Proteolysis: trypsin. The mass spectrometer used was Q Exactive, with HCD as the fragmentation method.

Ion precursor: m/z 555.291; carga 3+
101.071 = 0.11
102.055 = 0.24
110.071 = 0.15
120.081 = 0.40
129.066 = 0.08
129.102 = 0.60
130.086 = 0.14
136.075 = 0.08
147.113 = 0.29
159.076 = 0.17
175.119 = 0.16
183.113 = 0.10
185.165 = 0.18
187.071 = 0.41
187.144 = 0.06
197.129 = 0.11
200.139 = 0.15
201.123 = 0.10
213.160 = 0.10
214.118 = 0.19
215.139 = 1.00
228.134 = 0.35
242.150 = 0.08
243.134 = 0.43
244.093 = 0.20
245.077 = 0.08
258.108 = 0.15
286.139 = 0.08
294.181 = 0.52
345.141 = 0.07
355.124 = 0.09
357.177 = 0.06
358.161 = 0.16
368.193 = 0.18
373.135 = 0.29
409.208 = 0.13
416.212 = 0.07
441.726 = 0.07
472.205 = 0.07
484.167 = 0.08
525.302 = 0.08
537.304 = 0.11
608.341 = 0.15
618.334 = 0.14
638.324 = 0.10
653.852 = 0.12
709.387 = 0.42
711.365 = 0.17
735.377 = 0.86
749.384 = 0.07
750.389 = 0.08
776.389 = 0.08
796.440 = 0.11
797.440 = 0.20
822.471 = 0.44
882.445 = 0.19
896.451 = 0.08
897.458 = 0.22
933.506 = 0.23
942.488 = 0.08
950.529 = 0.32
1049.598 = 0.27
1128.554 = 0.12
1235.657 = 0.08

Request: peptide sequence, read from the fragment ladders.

Precursor (3+) at m/z 555.291: neutral mass 1662.851 Da.

In the y series, reading runs from the C-terminus and begins at water plus a proton (19.018):
y1 147.113: +128.095 = K
y2 294.181: +147.068 = F
y3 409.208: +115.027 = D
y4 537.304: +128.096 = K
y5 608.341: +71.037 = A
y6 709.387: +101.046 = T
y7 822.471: +113.084 = L/I
y8 950.529: +128.058 = Q
y9 1049.598: +99.069 = V
y11 1235.657: +186.059 = perhaps A + D, or E + G (order unknown)
Mass difference, last y ion to MH+: 428.20 = an open gap

b ions: N-terminus first, starting mass one proton (1.007):
b2 243.134: +242.127 = perhaps E + L/I, or K + N (order unknown)
b3 358.161: +115.027 = D

Given the precursor mass, the b ion at 358.161 and the y ion at 1235.657 break bonds that are 71.05 apart: A

The steps fix [gap 242.127]DA[gap 186.059]VQLTAKDFK, where a mass stands for residues that they leave open. I and L are not distinguished.

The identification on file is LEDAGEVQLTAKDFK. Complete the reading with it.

LE accounts for the 242.127 gap (calc. 242.127).
GE accounts for the 186.059 gap (calc. 186.064).
Whole peptide: calculated 1662.846 Da, measured 1662.851.

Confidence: 0.99
Fragment annotation: 101.071 Q immonium | 102.055 E immonium | 120.081 F immonium | 129.066 int AG | 129.102 y1-H2O | 130.086 y1-NH3 | 147.113 y1 | 159.076 int DA-CO | 187.071 int DA | 200.139 int AK | 215.139 a2 | 228.134 int VQ | 242.150 int QL | 243.134 b2 | 244.093 int DAG | 245.077 int ED | 258.108 int AGE | 286.139 int GEV | 294.181 y2 | 357.177 int EVQ | 358.161 b3 | 373.135 int EDAG | 409.208 y3 | 416.212 int TAKD | 525.302 y9^2 | 537.304 y4 | 608.341 y5 | 618.334 y11^2 | 653.852 y12^2 | 709.387 y6 | 711.365 y13^2 | 822.471 y7 | 933.506 y8-NH3 | 950.529 y8 | 1049.598 y9 | 1235.657 y11